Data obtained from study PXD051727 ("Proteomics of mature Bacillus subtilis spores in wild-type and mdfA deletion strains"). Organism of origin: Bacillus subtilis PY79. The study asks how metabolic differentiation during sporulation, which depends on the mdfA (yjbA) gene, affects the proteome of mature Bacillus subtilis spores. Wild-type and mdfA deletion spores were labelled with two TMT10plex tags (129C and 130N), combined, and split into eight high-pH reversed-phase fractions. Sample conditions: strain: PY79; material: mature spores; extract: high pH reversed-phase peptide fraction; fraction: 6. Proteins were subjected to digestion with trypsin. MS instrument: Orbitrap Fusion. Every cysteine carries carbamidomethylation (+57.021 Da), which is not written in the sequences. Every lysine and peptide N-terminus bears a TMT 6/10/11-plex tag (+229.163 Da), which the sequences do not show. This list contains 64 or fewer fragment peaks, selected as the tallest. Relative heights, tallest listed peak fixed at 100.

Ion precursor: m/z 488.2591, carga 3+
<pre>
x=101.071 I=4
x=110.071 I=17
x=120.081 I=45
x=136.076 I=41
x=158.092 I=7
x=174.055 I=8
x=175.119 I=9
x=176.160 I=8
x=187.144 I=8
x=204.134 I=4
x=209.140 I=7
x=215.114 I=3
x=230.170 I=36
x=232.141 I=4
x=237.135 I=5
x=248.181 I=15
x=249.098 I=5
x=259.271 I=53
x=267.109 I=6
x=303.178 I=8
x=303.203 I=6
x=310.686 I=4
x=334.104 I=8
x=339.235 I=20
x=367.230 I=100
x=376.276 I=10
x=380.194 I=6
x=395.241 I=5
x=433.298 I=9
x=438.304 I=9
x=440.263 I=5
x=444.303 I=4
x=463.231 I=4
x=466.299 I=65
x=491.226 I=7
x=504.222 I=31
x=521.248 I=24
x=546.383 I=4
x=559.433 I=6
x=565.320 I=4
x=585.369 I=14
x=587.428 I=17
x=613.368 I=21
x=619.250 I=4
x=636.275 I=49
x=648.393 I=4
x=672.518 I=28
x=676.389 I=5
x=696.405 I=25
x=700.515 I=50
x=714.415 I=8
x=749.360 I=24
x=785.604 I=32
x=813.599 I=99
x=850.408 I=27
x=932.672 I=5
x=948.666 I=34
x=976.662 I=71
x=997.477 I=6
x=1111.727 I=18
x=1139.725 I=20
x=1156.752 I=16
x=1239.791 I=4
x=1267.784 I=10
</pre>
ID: HVFTIDW(diox)AGR
Probability correct: 0.90
Molecular formula: C64[13C]4H100N17[15N]O18 | Precursor mass error: -0.9 ppm | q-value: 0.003 | From protein: Polyribonucleotide nucleotidyltransferase (pnp, P50849) | Species: Bacillus subtilis | Order not shown by the fragments: none
Marked peaks: 110.071 = immonium H; 120.081 = immonium F; 158.092 = y(1)-NH3; 175.119 = y(1); 215.114 = y(2)-NH3; 230.170 = tag ion; 232.141 = y(2); 303.178 = y(3); 334.104 = internal DW(diox); 339.235 = a(1); 367.230 = b(1); 438.304 = a(2); 466.299 = b(2); 504.222 = y(4)-NH3; 521.248 = y(4); 585.369 = a(3); 613.368 = b(3); 619.250 = y(5)-NH3; 636.275 = y(5); 696.405 = b(4)-H2O; 714.415 = b(4); 749.360 = y(6); 850.408 = y(7); 997.477 = y(8)